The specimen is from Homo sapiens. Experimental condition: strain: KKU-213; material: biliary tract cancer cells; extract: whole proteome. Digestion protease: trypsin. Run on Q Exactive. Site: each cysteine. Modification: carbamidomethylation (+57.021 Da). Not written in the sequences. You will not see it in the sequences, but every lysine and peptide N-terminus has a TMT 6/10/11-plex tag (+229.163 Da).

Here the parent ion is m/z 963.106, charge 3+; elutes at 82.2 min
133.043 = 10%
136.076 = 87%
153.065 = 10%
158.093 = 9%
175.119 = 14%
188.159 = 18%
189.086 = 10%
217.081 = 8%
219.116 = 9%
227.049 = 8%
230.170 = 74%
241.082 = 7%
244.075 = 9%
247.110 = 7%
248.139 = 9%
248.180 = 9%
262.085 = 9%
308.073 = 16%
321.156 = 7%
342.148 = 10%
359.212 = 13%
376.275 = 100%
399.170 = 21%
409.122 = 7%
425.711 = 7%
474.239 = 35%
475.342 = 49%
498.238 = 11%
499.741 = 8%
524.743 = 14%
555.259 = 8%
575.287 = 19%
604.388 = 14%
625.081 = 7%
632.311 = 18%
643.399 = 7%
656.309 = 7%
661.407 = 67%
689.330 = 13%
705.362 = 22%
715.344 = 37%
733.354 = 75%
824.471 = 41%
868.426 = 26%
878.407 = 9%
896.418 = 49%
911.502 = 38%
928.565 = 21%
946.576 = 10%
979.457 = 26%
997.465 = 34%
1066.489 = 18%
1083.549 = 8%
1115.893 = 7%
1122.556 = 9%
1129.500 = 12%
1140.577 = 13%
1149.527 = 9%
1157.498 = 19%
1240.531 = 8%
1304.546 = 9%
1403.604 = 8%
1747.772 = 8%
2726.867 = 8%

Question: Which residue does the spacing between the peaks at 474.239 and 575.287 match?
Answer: The step is 101.048; threonine (T) has residue mass 101.048 and matches it.

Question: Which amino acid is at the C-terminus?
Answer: Residue: lysine (K).

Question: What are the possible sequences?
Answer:
#1 EDTGTYTCM[+15.9949]VSEEGGNSYGEVK (99%)

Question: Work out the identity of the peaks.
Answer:
133.043 → imm(C(cam))
136.076 → imm(Y)
189.086 → int DT-CO
217.081 → int DT
219.116 → int M[+15.9949]V-CO
230.170 → tag ion
244.075 → int TC-H2O
247.110 → int M[+15.9949]V
262.085 → int TC
308.073 → int CM[+15.9949]
359.212 → b1
376.275 → y1
409.122 → int TCM[+15.9949]
474.239 → b2
475.342 → y2
575.287 → b3
604.388 → y3
632.311 → b4
643.399 → y4-H2O
661.407 → y4
705.362 → a5
715.344 → b5-H2O
733.354 → b5
824.471 → y5
868.426 → a6
878.407 → b6-H2O
896.418 → b6
911.502 → y6
979.457 → b7-H2O
997.465 → b7
1122.556 → y9-NH3
1129.500 → a8
1157.498 → b8
1240.531 → b9-CH4SO
1403.604 → b10